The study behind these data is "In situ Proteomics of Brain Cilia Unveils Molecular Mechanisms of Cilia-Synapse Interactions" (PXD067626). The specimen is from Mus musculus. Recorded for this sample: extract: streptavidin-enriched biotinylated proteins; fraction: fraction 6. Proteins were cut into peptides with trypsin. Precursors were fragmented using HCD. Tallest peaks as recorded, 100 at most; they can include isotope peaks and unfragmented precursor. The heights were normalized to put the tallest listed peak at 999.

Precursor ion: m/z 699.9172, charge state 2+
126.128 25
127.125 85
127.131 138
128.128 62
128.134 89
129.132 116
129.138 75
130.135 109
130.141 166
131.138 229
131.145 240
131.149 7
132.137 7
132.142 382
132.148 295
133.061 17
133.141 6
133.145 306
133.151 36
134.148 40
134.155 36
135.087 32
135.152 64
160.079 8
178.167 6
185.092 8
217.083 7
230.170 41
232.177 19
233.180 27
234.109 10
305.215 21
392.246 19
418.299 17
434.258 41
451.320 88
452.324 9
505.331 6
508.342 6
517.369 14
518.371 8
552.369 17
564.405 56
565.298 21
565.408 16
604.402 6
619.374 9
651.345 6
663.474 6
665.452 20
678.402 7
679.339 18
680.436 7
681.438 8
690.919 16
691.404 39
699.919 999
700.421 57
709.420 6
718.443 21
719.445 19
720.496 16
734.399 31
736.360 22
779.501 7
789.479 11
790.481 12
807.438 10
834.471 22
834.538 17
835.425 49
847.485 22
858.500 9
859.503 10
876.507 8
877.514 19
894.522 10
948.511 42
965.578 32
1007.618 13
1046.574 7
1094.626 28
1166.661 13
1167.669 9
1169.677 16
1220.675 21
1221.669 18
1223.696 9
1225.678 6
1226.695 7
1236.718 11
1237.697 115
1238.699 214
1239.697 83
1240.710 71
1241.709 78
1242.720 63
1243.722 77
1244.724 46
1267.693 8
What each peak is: 451.320 y1 +K[TMTpro], 564.405 y2 +L, 663.474 y3 +V, 720.496 y4 +G, 834.538 y5 +N, 965.578 y6 +M, 434.258 b1 +[TMTpro]-E, 565.298 b2 +M, 679.339 b3 +N, 736.360 b4 +G, 835.425 b5 +V, 948.511 b6 +L, 651.345 a3, 807.438 a5, 690.919 p-H2O 2+, 691.404 p-NH3 2+, 699.919 p 2+, 305.215 whole tag, 126.128 reporter, 127.125 reporter, 127.131 reporter, 128.128 reporter, 128.134 reporter, 129.132 reporter, 129.138 reporter, 130.135 reporter, 130.141 reporter, 131.138 reporter, 131.145 reporter, 131.149 reporter, 132.137 reporter, 132.142 reporter, 132.148 reporter, 133.141 reporter, 133.145 reporter, 133.151 reporter, 134.148 reporter, 134.155 reporter, 135.152 reporter, 452.324 y1 isotope, 565.408 y2 isotope, 700.421 p 2+ isotope
Top candidate: [TMTpro]-EMNGVLK[TMTpro] [high]
Calculated monoisotopic mass: 1397.8198 Da
Mass error: +0.1 ppm
Share of listed intensity explained: 74%
Taxon: Mus musculus
Observed mass: 1397.820 Da